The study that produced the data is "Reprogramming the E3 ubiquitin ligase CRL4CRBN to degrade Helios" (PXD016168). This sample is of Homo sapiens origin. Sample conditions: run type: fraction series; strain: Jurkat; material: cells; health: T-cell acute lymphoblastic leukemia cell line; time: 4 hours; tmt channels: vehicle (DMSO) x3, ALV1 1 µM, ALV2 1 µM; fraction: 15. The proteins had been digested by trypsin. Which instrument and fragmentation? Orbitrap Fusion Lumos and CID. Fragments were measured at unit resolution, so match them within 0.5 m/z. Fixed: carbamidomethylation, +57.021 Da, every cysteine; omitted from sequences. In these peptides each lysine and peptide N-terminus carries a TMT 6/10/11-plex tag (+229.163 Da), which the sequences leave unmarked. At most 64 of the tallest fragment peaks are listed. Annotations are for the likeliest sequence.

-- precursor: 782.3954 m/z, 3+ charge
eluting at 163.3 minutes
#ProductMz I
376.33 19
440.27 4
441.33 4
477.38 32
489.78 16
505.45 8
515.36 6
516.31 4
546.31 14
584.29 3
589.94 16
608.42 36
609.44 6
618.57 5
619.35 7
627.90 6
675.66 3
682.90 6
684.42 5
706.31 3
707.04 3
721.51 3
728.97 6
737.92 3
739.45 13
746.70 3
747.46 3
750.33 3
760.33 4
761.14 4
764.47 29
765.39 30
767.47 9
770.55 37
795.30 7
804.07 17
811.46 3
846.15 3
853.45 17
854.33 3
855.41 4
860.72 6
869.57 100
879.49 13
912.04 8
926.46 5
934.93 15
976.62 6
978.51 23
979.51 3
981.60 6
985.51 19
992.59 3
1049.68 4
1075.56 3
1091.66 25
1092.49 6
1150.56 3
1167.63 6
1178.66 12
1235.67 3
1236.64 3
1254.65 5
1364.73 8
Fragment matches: y1 +K (376.33) | y2 +T (477.38) | y3 +M (608.42) | y4 +M (739.45) | y5 +N (853.45) | y6 +Q (981.60) | y8 +GE (1167.63) | y8 2+ (584.29) | y9 +S (1254.65) | y9 2+ (627.90) | y10 2+ +L (684.42) | b3 +NFQ (619.35) | b4 +M (750.33) | b5 +E (879.49) | b6 +V (978.51) | b6 2+ (489.78) | b7 +L (1091.66) | b7 2+ (546.31) | b8 +S (1178.66) | b8 2+ (589.94) | b9 +G (1235.67) | b9 2+ (618.57) | b10 +E (1364.73) | b10 2+ (682.90) | b12 2+ +QN (804.07) | b13 2+ +M (869.57) | b14 2+ +M (934.93) | b15 2+ +T (985.51) | y4-H2O (721.51) | b11-H2O 2+ (737.92) | y5 M+1 (854.33) | b6 M+1 (979.51)
Assignment: NFQMEVLSGEQNMMTK
Estimated probability: 99%
Modified residues: only the fixed ones
Molecular formula: C94[13C]8H167N23[15N]2O31S3
Monoisotopic mass: 2344.1631 Da
Mass error: +0.5 ppm
Source protein: tRNA (guanine(37)-N(1))-methyltransferase (TRMT5, Q32P41)
Protein positions: 249-264
Species: Homo sapiens